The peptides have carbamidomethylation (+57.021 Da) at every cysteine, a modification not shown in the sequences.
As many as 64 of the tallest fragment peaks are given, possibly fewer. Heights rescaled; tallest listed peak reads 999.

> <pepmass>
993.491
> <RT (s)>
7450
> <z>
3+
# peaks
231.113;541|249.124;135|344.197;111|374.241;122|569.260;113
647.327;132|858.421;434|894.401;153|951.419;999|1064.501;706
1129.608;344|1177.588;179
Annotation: 374.241 [y3+ +QVK], 647.327 [y6+ +GTD], 894.401 [y8+ +SC], 951.419 [y9+ +G], 1064.501 [y10+ +L], 1177.588 [y11+ +I], 249.124 [b2+ +FT], 231.113 [b2-H2O+], 344.197 [b3-H2O+], 569.260 [internal PGPSTE]
Potential peptides:
- FTLPGPSTEGPAKQENFILGSCGTDQVK (0.90)
Chemical formula: C130H204N34O44S; Explained intensity: 80%; Cleavages seen: 7 of 27; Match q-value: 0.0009; Protein's organism: Mus musculus; Observed mass: 2977.451 Da; Order not shown by the fragments: F1-T2, L3-F17, S21-C22, G23-D25, Q26-K28

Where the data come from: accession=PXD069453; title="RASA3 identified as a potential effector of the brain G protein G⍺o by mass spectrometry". Organism: Mus musculus. The sample: material: whole brain lysate immunoprecipitate; treatment: control IgG IP; extract: gel plug in-gel tryptic digest. Digestion of the proteins employed trypsin. The instrument used was Q Exactive Plus.